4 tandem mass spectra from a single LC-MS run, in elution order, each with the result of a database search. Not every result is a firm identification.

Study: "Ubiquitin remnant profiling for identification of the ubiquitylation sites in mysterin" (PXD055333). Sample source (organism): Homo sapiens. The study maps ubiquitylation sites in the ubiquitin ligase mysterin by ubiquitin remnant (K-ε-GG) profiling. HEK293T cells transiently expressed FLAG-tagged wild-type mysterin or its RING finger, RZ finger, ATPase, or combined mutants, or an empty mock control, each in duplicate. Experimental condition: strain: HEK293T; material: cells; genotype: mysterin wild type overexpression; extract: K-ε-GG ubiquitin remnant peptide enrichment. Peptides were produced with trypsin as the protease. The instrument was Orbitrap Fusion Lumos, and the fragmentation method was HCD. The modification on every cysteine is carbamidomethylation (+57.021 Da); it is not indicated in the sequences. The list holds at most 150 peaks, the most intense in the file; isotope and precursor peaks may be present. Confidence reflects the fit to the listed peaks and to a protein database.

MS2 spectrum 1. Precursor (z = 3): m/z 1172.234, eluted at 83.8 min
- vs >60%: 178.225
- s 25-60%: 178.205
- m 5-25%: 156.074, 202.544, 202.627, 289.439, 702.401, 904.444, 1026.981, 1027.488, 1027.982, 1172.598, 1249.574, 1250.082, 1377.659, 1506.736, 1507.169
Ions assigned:
1027.488	y_18++ M+1
1026.981	y_18++
702.401	y_6+
1249.574	y_11-H2O+
1027.982	y_18++ M+2
904.444	b_8+
Proposed sequence: FLK[GG]SGDAAIVDMVPGKPM[Oxidation]CVESFSDYPPLGR isolated at M+1 (tentative, 50%) or FLK[GG]SGDAAIVDMVP[Oxidation]GKPMCVESFSDYPPLGR isolated at M+1 (speculative, 10%)
The site of the modification is ambiguous.

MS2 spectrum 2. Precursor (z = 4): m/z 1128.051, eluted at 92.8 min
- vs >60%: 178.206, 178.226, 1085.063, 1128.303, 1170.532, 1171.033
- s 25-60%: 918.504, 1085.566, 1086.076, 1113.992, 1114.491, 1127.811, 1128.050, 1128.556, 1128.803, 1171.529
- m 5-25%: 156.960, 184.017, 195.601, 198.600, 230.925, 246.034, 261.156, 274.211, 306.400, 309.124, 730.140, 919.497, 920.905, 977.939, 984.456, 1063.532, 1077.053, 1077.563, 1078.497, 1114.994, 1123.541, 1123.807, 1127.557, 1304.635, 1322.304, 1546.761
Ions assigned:
1170.532	b_22++
1085.063	y_18++
1171.033	b_22++ M+1
1085.566	y_18++ M+1
1086.076	y_18++ M+2
1114.491	b_21++ M+1
918.504	y_8+
1171.529	b_22++ M+2
1113.992	b_21++
1114.994	b_21++ M+2
1546.761	y_13+
920.905	b_17++
1123.541	precursor-NH3++++
1304.635	y_11+
Proposed sequence: GSDPSTHQRPPSEMADFLSDAIPGLK[GG]INQQEEPGFEVITR isolated at M+1 (tentative, 60%)

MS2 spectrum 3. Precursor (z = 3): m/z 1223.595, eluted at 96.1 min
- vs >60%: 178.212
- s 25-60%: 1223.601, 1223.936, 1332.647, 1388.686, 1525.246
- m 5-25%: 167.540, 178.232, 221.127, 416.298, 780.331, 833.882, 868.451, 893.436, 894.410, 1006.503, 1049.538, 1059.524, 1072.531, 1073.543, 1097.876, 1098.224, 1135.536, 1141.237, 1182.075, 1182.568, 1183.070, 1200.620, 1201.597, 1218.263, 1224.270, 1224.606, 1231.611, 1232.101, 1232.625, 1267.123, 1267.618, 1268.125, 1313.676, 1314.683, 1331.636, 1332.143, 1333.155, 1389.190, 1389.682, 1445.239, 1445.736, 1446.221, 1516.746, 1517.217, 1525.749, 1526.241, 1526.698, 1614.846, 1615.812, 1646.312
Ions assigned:
1332.647	y_24++ M+2
1332.143	y_24++ M+1
1072.531	y_9+
1182.568	y_21++ M+1
1267.618	y_23++ M+1
1182.075	y_21++
1331.636	y_24++
1073.543	y_9+ M+1
1313.676	y_11+
1333.155	y_24++ M+3
1314.683	y_11+ M+1
1006.503	b_7+
1183.070	y_21++ M+2
1200.620	y_10+
868.451	y_7+
416.298	y_3+
1268.125	y_23++ M+2
1614.846	y_14+
221.127	a_2+
1135.536	b_8+
1267.123	y_23++
1059.524	y_18++
893.436	b_6+
780.331	b_5+
1517.217	b_26-NH3++
1231.611	y_22++
Proposed sequence: TFEK[GG]CIIEAVSSACQSQTSILQGFSYSDLRK isolated at M+1 (good, 85%)
Protein: E3 ubiquitin-protein ligase RNF213 (RNF213, Q63HN8)

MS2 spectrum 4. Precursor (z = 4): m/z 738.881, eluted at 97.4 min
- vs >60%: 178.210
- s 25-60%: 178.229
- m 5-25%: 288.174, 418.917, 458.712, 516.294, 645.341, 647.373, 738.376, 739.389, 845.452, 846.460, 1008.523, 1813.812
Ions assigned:
645.341	y_5+
1008.523	y_8+
845.452	y_7+
516.294	y_4+
647.373	b_5+
846.460	y_7+ M+1
Proposed sequence: KIYEIYSDFALK[GG]NPFYSLEMPIR isolated at M+1 (tentative, 55%) or K[GG]IYEIYSDFALKNPFYSLEMPIR isolated at M+1 (speculative, 5%)
The site of the modification is ambiguous.